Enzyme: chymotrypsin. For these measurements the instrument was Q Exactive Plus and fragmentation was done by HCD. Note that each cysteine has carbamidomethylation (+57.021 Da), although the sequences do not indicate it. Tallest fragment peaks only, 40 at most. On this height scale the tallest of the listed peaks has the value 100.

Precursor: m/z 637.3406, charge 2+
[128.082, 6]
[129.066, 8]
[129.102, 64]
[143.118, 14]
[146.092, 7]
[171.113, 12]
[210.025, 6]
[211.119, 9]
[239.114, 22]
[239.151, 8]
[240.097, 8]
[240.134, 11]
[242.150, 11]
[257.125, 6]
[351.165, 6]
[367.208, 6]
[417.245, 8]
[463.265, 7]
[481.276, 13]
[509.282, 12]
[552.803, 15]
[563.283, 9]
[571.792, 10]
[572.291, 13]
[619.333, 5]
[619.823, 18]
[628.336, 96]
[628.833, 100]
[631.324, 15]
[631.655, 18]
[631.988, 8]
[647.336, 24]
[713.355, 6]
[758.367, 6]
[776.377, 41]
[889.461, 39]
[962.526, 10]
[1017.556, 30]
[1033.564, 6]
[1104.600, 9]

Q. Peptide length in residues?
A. It has 10 residues.

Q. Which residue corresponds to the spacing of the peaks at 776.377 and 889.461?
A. The gap equals 113.084 and corresponds to leucine or isoleucine (L/I), which has a residue mass of 113.084.

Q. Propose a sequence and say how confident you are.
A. QQKLETEREL
Confidence: secure, 99%

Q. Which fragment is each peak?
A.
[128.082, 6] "?"
[129.066, 8] "?"
[129.102, 64] "?"
[143.118, 14] "?"
[146.092, 7] "?"
[171.113, 12] "?"
[210.025, 6] "?"
[211.119, 9] "?"
[239.114, 22] "b2-H2O+"
[239.151, 8] "?"
[240.097, 8] "b2-NH3+"
[240.134, 11] "?"
[242.150, 11] "?"
[257.125, 6] "b2+"
[351.165, 6] "?"
[367.208, 6] "b3-H2O+"
[417.245, 8] "y3+"
[463.265, 7] "?"
[481.276, 13] "b4-NH3+"
[509.282, 12] "y8++"
[552.803, 15] "?"
[563.283, 9] "b9-NH3++"
[571.792, 10] "b9++"
[572.291, 13] "b9++ iso1"
[619.333, 5] "?"
[619.823, 18] "?"
[628.336, 96] "prec-H2O++"
[628.833, 100] "prec-NH3++"
[631.324, 15] "?"
[631.655, 18] "?"
[631.988, 8] "?"
[647.336, 24] "y5+"
[713.355, 6] "?"
[758.367, 6] "y6-H2O+"
[776.377, 41] "y6+"
[889.461, 39] "y7+"
[962.526, 10] "?"
[1017.556, 30] "y8+"
[1033.564, 6] "?"
[1104.600, 9] "?"

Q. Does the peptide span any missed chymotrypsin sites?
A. The missed-cleavage count is 1, with no cut after L4.